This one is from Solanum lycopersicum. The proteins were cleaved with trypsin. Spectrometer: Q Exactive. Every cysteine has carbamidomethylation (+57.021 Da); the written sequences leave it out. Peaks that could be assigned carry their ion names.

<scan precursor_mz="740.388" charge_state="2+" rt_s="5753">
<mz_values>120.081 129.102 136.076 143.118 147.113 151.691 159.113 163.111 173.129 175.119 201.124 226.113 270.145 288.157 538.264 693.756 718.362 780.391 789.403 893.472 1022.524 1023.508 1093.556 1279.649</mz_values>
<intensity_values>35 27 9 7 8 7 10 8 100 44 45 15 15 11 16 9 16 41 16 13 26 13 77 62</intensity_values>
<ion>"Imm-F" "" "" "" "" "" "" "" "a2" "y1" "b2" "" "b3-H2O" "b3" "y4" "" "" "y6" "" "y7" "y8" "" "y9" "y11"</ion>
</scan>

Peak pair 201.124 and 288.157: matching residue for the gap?
Spacing 87.033 -> serine (S), residue mass 87.032.

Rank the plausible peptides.
TVSVAELLEFTDR (confident, 99%)